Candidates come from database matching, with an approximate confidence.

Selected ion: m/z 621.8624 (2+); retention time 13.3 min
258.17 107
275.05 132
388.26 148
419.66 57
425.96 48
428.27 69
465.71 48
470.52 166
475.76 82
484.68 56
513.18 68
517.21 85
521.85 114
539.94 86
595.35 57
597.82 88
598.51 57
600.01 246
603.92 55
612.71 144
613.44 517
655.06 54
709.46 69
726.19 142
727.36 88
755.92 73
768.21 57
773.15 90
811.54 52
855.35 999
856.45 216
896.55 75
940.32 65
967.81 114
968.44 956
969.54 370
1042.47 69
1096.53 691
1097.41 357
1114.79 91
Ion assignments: 275.05 is y2, 388.26 is y3, 428.27 is b7(2+), 465.71 is y7(2+), 484.68 is b8(2+), 517.21 is y4, 521.85 is y8(2+), 612.71 is p-H2O(2+), 726.19 is b6, 727.36 is b6 M+1, 855.35 is b7, 856.45 is b7 M+1, 968.44 is b8, 969.54 is b8 M+1, 1042.47 is y8, 1096.53 is b9, 1097.41 is b9 M+1
Putative IDs:
1) TVLRQQELQK (confidence 0.99)
Calculated monoisotopic mass: 1241.7092 Da
Precursor mass error: +0.9 ppm
Matched intensity: 66%
Cleavages seen: 6 of 9
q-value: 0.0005
Taxon: Trichococcus patagoniensis

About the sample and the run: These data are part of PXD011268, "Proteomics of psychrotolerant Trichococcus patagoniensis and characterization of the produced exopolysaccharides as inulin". Sample from Trichococcus patagoniensis. Conditions of this sample: strain: DSM 18806T; material: cells; treatment: growth at 30 °C; extract: French press lysate, in-gel tryptic digest; fraction: gel slice d. Protein cleavage by trypsin. For these measurements the instrument was LTQ Orbitrap and fragmentation was done by CID. Fragment masses are of low resolution, good to about 0.5 m/z.